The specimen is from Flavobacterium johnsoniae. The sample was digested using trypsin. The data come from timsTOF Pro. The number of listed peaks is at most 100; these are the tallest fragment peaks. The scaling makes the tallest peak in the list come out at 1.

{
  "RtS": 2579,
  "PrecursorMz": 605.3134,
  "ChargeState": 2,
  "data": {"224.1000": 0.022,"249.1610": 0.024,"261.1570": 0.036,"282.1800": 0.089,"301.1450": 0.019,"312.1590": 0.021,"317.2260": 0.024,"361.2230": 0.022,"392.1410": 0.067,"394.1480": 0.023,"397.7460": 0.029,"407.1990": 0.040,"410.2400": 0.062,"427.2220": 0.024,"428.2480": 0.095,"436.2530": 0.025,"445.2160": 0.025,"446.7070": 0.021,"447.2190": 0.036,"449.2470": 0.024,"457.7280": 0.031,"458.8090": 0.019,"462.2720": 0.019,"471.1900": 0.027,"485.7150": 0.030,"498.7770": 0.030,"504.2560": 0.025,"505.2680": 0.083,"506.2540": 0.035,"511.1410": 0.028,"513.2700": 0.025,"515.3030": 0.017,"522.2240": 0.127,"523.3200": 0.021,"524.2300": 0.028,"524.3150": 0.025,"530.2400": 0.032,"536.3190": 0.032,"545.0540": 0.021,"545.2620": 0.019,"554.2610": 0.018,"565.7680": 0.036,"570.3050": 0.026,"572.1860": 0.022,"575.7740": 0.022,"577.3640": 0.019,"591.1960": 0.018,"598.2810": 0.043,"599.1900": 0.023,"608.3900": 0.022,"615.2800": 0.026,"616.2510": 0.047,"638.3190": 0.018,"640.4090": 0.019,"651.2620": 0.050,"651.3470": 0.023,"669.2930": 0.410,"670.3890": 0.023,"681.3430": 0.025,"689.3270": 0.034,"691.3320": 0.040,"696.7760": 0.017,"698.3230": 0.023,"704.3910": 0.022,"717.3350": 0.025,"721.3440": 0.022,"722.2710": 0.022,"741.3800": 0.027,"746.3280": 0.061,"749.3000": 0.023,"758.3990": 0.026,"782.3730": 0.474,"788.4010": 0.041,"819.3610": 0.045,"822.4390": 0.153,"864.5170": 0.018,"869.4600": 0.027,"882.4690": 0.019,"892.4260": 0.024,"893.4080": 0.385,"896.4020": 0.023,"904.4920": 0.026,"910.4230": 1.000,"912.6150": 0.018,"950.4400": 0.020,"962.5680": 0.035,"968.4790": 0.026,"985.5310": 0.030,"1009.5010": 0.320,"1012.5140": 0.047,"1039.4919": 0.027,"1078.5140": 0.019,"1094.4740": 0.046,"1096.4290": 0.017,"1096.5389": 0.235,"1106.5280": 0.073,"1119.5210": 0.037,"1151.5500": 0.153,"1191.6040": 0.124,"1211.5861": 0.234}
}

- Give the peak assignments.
  y3 407.20; y4 522.22; y5 669.29; y6 782.37; y7 910.42; y8 1009.50; y9 1096.54; b4 428.25; y7-H2O 892.43; y7-NH3 893.41; y7-H2O++ 446.71; y9-H2O 1078.51; b3-H2O 282.18; b4-H2O 410.24; b5-H2O 523.32; b5-NH3 524.32; b6-H2O 670.39

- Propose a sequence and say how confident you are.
  LSVQLFDEMK
Probability: 99%
Also possible: none close